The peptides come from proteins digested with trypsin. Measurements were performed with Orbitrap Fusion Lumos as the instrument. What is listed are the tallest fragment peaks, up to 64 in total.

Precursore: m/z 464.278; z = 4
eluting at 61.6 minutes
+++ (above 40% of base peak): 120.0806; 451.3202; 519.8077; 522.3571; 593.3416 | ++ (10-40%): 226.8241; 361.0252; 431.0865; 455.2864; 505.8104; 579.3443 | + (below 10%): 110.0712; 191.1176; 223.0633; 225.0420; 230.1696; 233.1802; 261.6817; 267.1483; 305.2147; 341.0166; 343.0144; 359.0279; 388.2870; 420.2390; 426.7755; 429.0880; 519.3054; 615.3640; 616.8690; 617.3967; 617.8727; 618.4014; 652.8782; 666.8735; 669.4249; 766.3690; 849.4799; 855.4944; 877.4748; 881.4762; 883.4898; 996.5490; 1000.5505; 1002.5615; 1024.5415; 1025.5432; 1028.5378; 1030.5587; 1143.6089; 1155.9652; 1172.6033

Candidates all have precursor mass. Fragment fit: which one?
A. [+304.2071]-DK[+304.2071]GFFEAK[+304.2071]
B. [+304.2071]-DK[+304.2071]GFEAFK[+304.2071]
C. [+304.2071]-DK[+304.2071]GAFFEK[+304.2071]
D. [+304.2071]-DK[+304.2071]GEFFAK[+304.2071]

D; [+304.2071]-DK[+304.2071]GEFFAK[+304.2071]. How many b and y ions match? 8 for A, 7 for B, 5 for C and 11 for D.

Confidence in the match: high
Interpreted peaks: 519.8077 (b4 2+); 120.0806 (immonium F); 522.3571 (y2); 451.3202 (y1); 593.3416 (b5 2+); 455.2864 (b3 2+); 426.7755 (b2 2+); 669.4249 (y3); 305.2147 (whole tag); 666.8735 (b6 2+); 420.2390 (b1); 1002.5615 (y6); 261.6817 (y2 2+)